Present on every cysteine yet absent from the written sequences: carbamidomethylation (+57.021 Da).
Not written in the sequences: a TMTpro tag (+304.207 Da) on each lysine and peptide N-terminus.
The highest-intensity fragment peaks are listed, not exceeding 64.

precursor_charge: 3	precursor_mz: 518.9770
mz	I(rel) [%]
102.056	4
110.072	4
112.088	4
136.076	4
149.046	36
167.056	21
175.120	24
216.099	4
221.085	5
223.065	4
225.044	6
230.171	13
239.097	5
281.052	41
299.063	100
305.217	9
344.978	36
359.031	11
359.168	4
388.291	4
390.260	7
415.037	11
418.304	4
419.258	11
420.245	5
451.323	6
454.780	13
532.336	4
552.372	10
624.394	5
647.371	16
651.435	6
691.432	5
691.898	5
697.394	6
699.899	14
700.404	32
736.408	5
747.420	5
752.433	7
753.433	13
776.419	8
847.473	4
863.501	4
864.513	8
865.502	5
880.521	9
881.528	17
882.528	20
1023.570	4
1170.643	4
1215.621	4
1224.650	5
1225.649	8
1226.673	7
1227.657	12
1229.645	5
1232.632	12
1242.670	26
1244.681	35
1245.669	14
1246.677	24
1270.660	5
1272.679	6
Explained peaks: 175.120 y1; 390.260 y4^2; 454.780 y5^2; 1023.570 y6; 419.258 b1; 532.336 b2; 647.371 b3; 776.419 b4; 691.432 y3-17; 102.056 immonium E; 112.088 immonium R-17; 305.217 cleaved tag
Peptide call: NIDEATKR
Probability correct: 0.90
Modified residues: only the fixed ones; Elemental formula: C54[13C]14H117N15[15N]4O21; Theoretical neutral mass: 1553.9023 Da; Mass error: +4.4 ppm; Bonds covered: 5 of 7; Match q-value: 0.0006; Organism: Mus musculus; Precursor neutral mass: 1553.909 Da; Residues whose order the peaks leave open: A5-K7

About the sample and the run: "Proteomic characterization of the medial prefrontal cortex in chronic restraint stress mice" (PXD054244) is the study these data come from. The sample under study is from Mus musculus. Sample conditions: material: medial prefrontal cortex. Enzymatic digestion was performed using trypsin. The mass spectrometer was Orbitrap Fusion Lumos.